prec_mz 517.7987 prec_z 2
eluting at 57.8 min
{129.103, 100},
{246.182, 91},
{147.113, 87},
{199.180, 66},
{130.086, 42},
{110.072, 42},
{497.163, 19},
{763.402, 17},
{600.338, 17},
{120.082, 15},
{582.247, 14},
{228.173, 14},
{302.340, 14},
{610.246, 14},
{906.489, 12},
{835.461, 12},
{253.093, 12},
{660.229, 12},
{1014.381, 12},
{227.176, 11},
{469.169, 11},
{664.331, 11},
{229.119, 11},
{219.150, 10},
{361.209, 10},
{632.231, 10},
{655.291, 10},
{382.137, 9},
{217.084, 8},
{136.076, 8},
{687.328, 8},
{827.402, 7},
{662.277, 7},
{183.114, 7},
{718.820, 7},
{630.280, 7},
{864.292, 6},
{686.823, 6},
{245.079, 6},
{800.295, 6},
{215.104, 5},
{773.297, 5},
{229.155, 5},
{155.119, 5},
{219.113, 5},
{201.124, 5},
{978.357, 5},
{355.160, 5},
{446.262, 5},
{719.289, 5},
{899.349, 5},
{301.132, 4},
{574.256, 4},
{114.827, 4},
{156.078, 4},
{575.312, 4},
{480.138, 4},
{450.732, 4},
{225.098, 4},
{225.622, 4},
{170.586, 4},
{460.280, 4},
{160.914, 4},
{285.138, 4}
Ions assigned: 120.082 is imm F; 129.103 is y1-H2O; 130.086 is y1-NH3; 147.113 is y1; 183.114 is b2-NH3; 446.262 is y4; 575.312 is y5; 835.461 is y7; 906.489 is y8
First choice: KAFLEAS(+27.99)IK - probable, 85%
Mods: formylation on S7
Theoretical neutral mass: 1033.5808 Da
Bond coverage: 5 of 8
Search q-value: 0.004
Species: Saccharomyces cerevisiae

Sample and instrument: Organism(s): Saccharomyces cerevisiae. The enzyme used for digestion was trypsin. Instrument | Orbitrap Exploris 480.